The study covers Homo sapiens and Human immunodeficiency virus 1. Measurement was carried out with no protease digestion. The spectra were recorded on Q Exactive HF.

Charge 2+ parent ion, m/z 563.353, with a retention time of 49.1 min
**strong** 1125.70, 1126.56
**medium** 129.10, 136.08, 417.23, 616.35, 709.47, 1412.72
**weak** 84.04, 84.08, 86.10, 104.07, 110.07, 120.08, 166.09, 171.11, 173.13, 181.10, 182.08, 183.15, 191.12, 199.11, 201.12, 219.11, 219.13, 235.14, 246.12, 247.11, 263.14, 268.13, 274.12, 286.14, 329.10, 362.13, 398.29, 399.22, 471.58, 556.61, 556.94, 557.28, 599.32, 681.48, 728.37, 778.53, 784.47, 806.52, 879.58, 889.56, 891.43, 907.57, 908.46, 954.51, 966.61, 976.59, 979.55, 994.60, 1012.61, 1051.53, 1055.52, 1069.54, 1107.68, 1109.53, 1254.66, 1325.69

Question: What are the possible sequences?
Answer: RIKTPIPTSL, probability 99%

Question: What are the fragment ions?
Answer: 219.13 (y2 +SL); 417.23 (y4 +PT); 398.29 (b3 +RIK); 709.47 (b6 +TPI); 806.52 (b7 +P); 907.57 (b8 +T); 994.60 (b9 +S); 201.12 (y2-H2O); 399.22 (y4-H2O); 889.56 (b8-H2O); 976.59 (b9-H2O); 681.48 (a6); 778.53 (a7); 879.58 (a8); 966.61 (a9); 1125.70 (precursor); 84.08 (imm(K-NH3)); 86.10 (imm(L/I))

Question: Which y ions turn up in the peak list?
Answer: y2 and y4.

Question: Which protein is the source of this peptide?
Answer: Large ribosomal subunit protein uL14m (MRPL14, Q6P1L8, Homo sapiens), residues 118 to 127.

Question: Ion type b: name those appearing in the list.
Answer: b3, b6, b7, b8 and b9.